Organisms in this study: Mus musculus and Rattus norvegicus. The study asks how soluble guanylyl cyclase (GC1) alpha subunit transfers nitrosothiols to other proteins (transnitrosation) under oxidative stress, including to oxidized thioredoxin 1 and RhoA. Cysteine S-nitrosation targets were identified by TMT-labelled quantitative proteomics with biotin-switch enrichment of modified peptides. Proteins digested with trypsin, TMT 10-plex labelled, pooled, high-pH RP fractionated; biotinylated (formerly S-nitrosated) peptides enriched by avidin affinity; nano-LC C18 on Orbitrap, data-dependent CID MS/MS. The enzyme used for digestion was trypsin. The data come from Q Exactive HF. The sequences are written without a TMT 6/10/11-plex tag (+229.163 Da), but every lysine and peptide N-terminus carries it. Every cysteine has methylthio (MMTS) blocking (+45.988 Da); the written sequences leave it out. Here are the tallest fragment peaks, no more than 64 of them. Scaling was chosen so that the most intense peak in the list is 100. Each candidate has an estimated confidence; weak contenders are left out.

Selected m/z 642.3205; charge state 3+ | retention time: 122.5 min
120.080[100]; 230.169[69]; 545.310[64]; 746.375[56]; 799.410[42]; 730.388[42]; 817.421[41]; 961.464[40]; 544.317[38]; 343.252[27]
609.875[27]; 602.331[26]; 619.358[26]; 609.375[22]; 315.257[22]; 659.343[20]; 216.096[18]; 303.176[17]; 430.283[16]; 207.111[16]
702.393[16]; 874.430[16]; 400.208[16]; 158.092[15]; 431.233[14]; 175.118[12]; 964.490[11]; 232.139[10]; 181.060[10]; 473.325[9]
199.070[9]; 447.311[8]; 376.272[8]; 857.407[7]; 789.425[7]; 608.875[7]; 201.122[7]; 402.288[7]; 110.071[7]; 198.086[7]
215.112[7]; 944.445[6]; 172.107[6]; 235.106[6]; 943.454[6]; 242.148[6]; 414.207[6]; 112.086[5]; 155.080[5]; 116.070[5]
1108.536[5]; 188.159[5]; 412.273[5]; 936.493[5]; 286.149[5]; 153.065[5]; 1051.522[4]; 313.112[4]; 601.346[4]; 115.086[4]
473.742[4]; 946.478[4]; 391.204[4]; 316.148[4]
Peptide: LSDGQSFSQSDLQAGR
Probability correct: 0.99
Precursor mass error: -4.8 ppm; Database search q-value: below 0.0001; Organism: Rattus norvegicus; Measured neutral mass: 1923.940 Da
Peaks accounted for: 112.086 is immonium R-NH3; 120.080 is immonium F; 158.092 is y1-NH3; 175.118 is y1; 198.086 is QS-H2O internal; 207.111 is SF-CO internal; 215.112 is y2-NH3; 216.096 is QS internal; 230.169 is cleaved tag; 232.139 is y2; 235.106 is SF internal; 242.148 is LQ internal; 286.149 is y3-NH3; 303.176 is y3; 315.257 is a1; 316.148 is SDL internal; 343.252 is b1; 402.288 is a2; 412.273 is b2-H2O; 414.207 is y4-NH3; 430.283 is b2; 431.233 is y4; 544.317 is y5; 545.310 is b3; 602.331 is b4; 659.343 is y6; 702.393 is a5; 730.388 is b5; 746.375 is y7; 789.425 is a6; 799.410 is b6-H2O; 817.421 is b6; 857.407 is y8-NH3; 874.430 is y8; 936.493 is a7; 943.454 is y9-H2O; 944.445 is y9-NH3; 946.478 is b7-H2O; 961.464 is y9; 964.490 is b7; 1051.522 is b8; 1108.536 is y10